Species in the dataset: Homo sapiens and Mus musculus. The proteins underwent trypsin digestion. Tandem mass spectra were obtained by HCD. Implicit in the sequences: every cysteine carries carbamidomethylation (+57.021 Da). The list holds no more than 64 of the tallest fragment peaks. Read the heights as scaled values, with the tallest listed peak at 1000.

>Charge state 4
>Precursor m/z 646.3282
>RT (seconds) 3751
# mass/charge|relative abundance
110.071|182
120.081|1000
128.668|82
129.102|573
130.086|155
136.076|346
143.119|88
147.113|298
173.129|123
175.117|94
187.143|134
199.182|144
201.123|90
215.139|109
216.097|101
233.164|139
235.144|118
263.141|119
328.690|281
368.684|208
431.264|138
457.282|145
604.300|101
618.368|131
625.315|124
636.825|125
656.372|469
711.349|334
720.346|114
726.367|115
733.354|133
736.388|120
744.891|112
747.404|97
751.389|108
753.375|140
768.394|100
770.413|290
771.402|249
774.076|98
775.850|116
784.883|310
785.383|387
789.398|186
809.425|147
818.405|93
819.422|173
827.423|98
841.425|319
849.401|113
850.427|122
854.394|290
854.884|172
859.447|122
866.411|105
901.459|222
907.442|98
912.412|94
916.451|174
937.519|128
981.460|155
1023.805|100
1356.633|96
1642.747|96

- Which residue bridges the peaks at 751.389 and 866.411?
  Taking the difference yields 115.022, in agreement with aspartate (D), residue mass 115.027.

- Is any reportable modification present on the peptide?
  Yes, it has oxidation on M5.

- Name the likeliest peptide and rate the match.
  KNTIM(ox)FDDIGRNFLMNPQNGLK
Probability: 99%

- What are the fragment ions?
  120.081: immonium F
129.102: y(1)-18
130.086: y(1)-17
147.113: y(1)
187.143: int(TI-28)
215.139: int(TI)
216.097: int(NT)
328.690: y(6)^2
431.264: y(4)
457.282: b(4)
656.372: y(6)
711.349: b(12)^2
736.388: y(13)-17^2
744.891: y(13)^2
751.389: b(6)
770.413: y(7)
784.883: b(13)^2
785.383: b(13)^2 iso1
841.425: b(14)^2
850.427: y(15)-17^2
866.411: b(7)
901.459: y(8)
916.451: y(16)^2

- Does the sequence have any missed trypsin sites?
  Missed cleavage count: 2; located after K1 and R11.

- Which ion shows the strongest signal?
  m/z 120.081: immonium F, the immonium ion of phenylalanine.

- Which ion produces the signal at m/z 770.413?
  The ion at m/z 770.413 is y(7), corresponding to the last 7 residues (NPQNGLK), charge 1+.

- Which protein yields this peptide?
  Ubiquitin-like domain-containing CTD phosphatase 1 (UBLCP1, Q8WVY7, Homo sapiens), residues 246 to 267; number of other genes with the same peptide: 1.